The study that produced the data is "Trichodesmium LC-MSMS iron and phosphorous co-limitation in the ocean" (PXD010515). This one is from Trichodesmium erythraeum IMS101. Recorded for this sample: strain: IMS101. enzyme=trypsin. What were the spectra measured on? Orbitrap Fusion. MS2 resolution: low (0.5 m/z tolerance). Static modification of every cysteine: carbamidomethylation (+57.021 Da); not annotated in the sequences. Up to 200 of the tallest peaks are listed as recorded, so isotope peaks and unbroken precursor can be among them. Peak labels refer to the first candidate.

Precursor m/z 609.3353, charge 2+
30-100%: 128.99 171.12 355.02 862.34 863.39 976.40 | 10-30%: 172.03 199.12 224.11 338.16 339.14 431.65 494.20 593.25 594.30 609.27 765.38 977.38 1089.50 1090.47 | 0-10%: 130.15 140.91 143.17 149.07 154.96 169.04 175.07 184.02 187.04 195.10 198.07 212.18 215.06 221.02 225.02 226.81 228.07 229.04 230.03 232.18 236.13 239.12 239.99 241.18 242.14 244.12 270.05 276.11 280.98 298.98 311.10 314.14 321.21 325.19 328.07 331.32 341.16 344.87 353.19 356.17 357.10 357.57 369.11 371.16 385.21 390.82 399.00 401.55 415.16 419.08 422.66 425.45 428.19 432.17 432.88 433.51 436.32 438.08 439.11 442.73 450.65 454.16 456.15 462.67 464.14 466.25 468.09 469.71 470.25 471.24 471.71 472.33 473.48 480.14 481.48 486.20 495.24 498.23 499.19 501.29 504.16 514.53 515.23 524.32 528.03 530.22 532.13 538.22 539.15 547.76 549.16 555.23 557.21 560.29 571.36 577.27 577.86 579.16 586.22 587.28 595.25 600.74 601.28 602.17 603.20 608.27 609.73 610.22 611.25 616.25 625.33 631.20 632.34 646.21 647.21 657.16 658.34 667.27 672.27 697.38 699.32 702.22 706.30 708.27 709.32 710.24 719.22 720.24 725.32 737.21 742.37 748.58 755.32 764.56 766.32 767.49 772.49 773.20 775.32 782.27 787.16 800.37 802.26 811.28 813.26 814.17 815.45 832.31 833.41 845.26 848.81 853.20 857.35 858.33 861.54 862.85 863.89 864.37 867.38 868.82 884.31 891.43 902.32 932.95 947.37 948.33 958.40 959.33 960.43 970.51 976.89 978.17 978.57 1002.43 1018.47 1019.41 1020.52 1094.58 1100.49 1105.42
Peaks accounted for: 175.07 y1 +R, 494.20 y4 +YVG, 593.25 y5 +V, 708.27 y6 +D, 355.02 y6++, 765.38 y7 +G, 862.34 y8 +P, 431.65 y8++, 976.40 y9 +N, 1089.50 y10 +L, 242.14 b2 +KL, 625.33 b6, 224.11 b2-H2O, 338.16 b3-H2O, 339.14 b3-NH3, 706.30 b7-H2O, 495.24 y4 iso1, 594.30 y5 iso1, 766.32 y7 iso1, 1090.47 y10 iso1
Ranking:
- KLNPGDVYVGR (high, 99%)
Mods: none; Elemental formula: C54H88N16O16; Monoisotopic mass: 1216.6564 Da; Error: -0.3 ppm; Cleavages seen: 8 of 10; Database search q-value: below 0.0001; Source protein: Polyribonucleotide nucleotidyltransferase (pnp, Q115K2); Protein positions: 628-638; Taxon: Trichodesmium erythraeum; Precursor neutral mass: 1216.656 Da; Order taken from the database: Y8-G10